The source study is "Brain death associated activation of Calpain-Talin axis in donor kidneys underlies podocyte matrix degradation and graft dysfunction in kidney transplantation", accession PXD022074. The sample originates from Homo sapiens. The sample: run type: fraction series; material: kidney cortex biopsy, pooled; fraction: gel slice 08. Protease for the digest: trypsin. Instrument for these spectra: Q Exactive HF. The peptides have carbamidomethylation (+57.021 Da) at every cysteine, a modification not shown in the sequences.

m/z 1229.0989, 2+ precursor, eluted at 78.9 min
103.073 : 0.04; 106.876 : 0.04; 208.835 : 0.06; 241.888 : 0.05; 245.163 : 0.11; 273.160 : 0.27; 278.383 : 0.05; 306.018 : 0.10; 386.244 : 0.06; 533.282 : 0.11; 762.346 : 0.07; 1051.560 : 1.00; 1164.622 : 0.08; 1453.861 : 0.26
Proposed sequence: (+26)-VFIM(ox)DNCEELIPEYLNFIR
Conf.: weak, 40%
Other candidates: something unlisted (weak, 60%)
Neutral mass: 2456.183 Da
Labelled peaks: 245.16 (a2) | 273.16 (b2) | 386.24 (b3) | 533.28 (b4) | 762.35 (b6) | 1051.56 (y8) | 1164.62 (y9)